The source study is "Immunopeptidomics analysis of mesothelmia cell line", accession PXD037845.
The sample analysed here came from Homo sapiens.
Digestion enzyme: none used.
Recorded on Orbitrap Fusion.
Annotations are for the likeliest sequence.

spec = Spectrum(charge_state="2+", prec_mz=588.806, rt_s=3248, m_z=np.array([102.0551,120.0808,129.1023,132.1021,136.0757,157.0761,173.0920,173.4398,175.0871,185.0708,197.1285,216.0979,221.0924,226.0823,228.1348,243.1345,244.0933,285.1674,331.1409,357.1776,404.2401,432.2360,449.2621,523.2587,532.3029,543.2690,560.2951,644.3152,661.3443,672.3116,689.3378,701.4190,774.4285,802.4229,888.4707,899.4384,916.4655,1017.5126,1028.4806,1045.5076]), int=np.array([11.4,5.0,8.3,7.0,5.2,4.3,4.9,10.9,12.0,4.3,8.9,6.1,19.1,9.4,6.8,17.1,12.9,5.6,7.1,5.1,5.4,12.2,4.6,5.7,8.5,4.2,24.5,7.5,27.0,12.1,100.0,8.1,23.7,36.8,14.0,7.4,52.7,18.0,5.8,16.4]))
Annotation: 132.1021 [y(1)], 285.1674 [b(2)], 432.2360 [b(3)], 560.2951 [b(4)], 689.3378 [b(5)], 802.4229 [b(6)], 916.4655 [b(7)], 1045.5076 [b(8)], 523.2587 [b(8) 2+], 243.1345 [y(2)-H2O], 357.1776 [y(3)-H2O], 543.2690 [b(4)-NH3], 672.3116 [b(5)-NH3], 899.4384 [b(7)-NH3], 1028.4806 [b(8)-NH3], 404.2401 [a(3)], 532.3029 [a(4)], 661.3443 [a(5)], 774.4285 [a(6)], 888.4707 [a(7)], 1017.5126 [a(8)], 216.0979 [int. NE-CO], 226.0823 [int. NE-H2O], 228.1348 [int. LN], 244.0933 [int. NE], 102.0551 [imm. E], 120.0808 [imm. F]
Putative peptide: RQFQELNEL
Match probability: 0.99
Alternatives: n/a
Modified residues: none; Formula: C51H81N15O17; Matched intensity: 81%; Protein match: Calcium release-activated calcium channel protein 1 (ORAI1, Q96D31); Species: Homo sapiens; Observed mass: 1175.597 Da; Residues whose order the peaks leave open: R1-Q2